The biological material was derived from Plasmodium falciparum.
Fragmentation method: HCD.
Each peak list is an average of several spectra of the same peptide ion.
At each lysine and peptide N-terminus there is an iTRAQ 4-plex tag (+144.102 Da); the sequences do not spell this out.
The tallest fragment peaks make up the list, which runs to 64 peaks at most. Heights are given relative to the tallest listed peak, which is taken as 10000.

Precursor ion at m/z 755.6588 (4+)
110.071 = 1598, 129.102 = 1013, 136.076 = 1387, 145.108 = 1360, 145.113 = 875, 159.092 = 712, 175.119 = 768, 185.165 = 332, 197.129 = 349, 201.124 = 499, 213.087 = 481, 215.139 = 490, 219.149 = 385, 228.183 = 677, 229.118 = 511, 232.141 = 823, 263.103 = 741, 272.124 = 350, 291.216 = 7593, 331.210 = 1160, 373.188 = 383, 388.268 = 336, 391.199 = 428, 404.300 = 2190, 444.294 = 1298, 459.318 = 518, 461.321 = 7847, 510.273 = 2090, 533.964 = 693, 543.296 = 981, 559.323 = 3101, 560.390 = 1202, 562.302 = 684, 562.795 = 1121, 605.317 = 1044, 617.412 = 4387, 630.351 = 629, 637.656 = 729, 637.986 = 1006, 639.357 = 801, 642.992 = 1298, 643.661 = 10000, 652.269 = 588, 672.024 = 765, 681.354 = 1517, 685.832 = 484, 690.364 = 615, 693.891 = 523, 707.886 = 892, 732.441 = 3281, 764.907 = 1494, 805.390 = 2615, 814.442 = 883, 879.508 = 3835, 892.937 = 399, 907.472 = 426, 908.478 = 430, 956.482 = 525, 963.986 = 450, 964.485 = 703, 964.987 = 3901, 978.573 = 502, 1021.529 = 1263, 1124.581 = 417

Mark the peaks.
- y1 +K, 291.216
- y2 +L, 404.300
- y3 +G, 461.321
- y4 +V, 560.390
- y5 +G, 617.412
- y6 +D, 732.441
- y7 +F, 879.508
- y8 +V, 978.573
- b1 +S, 232.141
- b2 +V, 331.210
- b3 +L, 444.294
- b4 +D, 559.323
- b5 +M, 690.364
- b6 +D, 805.390
- b9++ +ISK, 639.357
- b10++ +H, 707.886
- b11++ +N, 764.907
- b11+++, 510.273
- b12++ +V, 814.442
- b12+++, 543.296
- b13+++ +G, 562.302
- b14++ +E, 907.472
- b14+++, 605.317
- b15++ +D, 964.987
- b15+++, 643.661
- b16++ +L, 1021.529
- b16+++, 681.354
- b9-H2O++, 630.351
- b15-NH3++, 956.482
- internal-IS, 201.124
- internal-LD, 229.118
- internal-FD, 263.103
- internal-DGV, 272.124
- immonium H, 110.071
- tag ion, 145.108

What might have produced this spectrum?
SVLDMDISKHNVGEDLVFDGVGLK [firm, 99%]

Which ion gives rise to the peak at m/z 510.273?
Assignment for m/z 510.273: b11+++, i.e. the first 11 residues (SVLDMDISKHN), charge 3+.

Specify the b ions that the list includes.
b1, b2, b3, b4, b5, b6, b9, b10, b11, b12, b13, b14, b15 and b16.